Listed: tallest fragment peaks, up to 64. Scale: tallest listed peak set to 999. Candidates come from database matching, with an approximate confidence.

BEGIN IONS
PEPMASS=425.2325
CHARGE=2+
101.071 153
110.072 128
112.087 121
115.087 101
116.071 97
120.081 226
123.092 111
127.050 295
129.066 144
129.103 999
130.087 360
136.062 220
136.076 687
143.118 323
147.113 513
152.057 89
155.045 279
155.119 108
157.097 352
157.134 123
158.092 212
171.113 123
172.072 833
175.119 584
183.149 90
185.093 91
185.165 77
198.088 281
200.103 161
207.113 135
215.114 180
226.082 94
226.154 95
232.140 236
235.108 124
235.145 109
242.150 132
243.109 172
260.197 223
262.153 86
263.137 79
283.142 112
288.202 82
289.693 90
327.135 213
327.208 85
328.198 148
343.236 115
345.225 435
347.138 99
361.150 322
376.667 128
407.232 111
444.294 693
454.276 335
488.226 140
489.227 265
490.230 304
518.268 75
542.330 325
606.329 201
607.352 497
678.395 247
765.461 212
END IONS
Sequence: GNAYVLGR
Estimated confidence: 0.99
Modifications: none; Molecular formula: C37H60N12O11; Error: -0.0 ppm; Explained intensity: 37%; Backbone bonds with an ion: 6 of 7; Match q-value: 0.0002; Protein: Argininosuccinate synthase (arg-1, V5IPG7); Taxon: Neurospora crassa; Neutral mass: 848.450 Da
Explained peaks: y1 at 175.119, y2 at 232.140, y3 at 345.225, y4 at 444.294, y5 at 607.352, y6 at 678.395, b2 at 172.072, b3 at 243.109, y1-NH3 at 158.092, y3-NH3 at 328.198, b2-NH3 at 155.045, b3-NH3 at 226.082, a3 at 215.114, immonium R-NH3 at 112.087, immonium Y at 136.076

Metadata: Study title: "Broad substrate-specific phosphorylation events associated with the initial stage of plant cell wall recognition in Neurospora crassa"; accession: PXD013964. Organism(s): Neurospora crassa. Experimental condition: strain: FGSC 2489; genotype: wild type; medium: Vogel's salts, pre-grown on 2% sucrose; treatment: glucomannodextrins; dose: 2 mM; time: 2 minute; extract: IMAC phosphopeptide enrichment. Digest: trypsin. Mass spectrometer: Q Exactive.